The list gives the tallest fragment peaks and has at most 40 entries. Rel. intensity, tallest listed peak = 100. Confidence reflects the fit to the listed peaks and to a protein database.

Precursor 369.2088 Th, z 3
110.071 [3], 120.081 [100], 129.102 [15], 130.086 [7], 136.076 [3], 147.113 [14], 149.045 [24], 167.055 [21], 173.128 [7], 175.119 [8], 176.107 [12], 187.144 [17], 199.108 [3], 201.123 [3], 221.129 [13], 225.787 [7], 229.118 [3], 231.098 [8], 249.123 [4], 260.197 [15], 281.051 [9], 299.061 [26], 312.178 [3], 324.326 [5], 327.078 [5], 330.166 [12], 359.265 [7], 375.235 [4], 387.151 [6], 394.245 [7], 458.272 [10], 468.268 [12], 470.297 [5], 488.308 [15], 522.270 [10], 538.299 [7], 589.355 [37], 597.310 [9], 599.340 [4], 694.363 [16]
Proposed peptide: QGILPEGVHR (strong)
PTMs: none
Chemical formula: C48H80N16O14
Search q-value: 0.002
Source protein: Glutamine rich 2 (Qrich2, A0A140LIY9)
Organism: Mus musculus
Neutral mass: 1104.605 Da
Stretches of unproven order: Q1-L4, G7-V8
Fragment assignments:
110.071 [3] [Imm-H], 120.081 [100] [n/a], 129.102 [15] [n/a], 130.086 [7] [n/a], 136.076 [3] [n/a], 147.113 [14] [n/a], 149.045 [24] [n/a], 167.055 [21] [n/a], 173.128 [7] [n/a], 175.119 [8] [y1], 176.107 [12] [n/a], 187.144 [17] [n/a], 199.108 [3] [n/a], 201.123 [3] [n/a], 221.129 [13] [n/a], 225.787 [7] [n/a], 229.118 [3] [n/a], 231.098 [8] [n/a], 249.123 [4] [n/a], 260.197 [15] [n/a], 281.051 [9] [n/a], 299.061 [26] [n/a], 312.178 [3] [y2], 324.326 [5] [n/a], 327.078 [5] [n/a], 330.166 [12] [n/a], 359.265 [7] [n/a], 375.235 [4] [n/a], 387.151 [6] [n/a], 394.245 [7] [b4-H2O], 458.272 [10] [n/a], 468.268 [12] [y4], 470.297 [5] [n/a], 488.308 [15] [n/a], 522.270 [10] [n/a], 538.299 [7] [n/a], 589.355 [37] [n/a], 597.310 [9] [y5], 599.340 [4] [n/a], 694.363 [16] [y6]

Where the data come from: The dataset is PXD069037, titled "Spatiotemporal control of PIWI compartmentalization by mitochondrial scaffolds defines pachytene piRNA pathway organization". Sample: Mus musculus. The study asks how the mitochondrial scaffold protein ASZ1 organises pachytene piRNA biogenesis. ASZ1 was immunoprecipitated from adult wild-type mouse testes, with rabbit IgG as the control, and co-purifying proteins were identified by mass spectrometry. Experimental condition: material: testis; genotype: wild type; time: adult; extract: immunoprecipitate. Peptides were generated by digestion with trypsin. Instrument of acquisition: Q Exactive. Fragment m/z values are singly charged equivalents where a charge could be assigned, and as recorded otherwise.